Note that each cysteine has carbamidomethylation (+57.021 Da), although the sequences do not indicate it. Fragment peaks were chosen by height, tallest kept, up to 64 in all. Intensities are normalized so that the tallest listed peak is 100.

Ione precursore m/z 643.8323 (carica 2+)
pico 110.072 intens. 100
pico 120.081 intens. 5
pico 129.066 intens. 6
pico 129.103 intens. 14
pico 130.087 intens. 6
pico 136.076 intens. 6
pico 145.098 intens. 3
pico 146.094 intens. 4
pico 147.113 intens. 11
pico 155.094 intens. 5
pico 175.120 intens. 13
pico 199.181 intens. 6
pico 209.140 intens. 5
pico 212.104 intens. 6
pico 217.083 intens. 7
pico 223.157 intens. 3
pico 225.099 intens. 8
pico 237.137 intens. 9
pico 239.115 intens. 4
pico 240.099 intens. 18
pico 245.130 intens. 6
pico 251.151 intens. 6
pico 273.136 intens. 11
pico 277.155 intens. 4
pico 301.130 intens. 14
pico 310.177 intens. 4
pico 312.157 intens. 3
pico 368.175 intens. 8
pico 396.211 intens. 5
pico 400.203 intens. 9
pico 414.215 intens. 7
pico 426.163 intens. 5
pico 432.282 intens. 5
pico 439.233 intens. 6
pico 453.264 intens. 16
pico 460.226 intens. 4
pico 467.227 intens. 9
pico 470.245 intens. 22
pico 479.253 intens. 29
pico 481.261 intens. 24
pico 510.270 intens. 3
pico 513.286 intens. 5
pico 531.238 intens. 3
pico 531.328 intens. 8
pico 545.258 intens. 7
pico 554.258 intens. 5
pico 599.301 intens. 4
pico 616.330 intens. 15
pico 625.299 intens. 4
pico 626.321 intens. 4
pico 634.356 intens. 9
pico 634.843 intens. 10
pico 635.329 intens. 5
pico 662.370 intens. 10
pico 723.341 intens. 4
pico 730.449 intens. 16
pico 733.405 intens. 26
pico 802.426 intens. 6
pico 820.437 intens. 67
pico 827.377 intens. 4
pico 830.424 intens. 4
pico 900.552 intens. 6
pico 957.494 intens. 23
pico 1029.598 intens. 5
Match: DTLHSAMAVVSR
Conf.: secure, 99%
Other contenders: none in contention
Mods: none | Formula: C53H91N17O18S | Monoisotopic mass: 1285.6449 Da | Mass error: +4.0 ppm | Source protein: E3 ubiquitin-protein ligase HECTD1 (HECTD1, Q9ULT8) | Protein's organism: Homo sapiens | Stretches of unproven order: D1-T2, V9-S11
Explained peaks:
y1 175.120
y5 531.328
y6 662.370
y7 733.405
y8 820.437
y9 957.494
y9^2 479.253
b2 217.083
b4 467.227
b5 554.258
b6 625.299
b8 827.377
y8-18 802.426
y9-18^2 470.245
b3-18 312.157
a4 439.233
internal LH-28 223.157
internal HS 225.099
internal LH 251.151
Imm-H 110.072

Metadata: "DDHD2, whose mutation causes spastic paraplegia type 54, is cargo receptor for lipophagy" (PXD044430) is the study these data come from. The sample material stems from Homo sapiens. Recorded for this sample: strain: 293T; material: cell lysate; genotype: FLAG-DDHD2 overexpression; treatment: oleic acid; extract: anti-FLAG immunoprecipitation. The digesting enzyme was trypsin. The mass spectrometer used was Orbitrap Fusion Lumos, with HCD as the fragmentation method.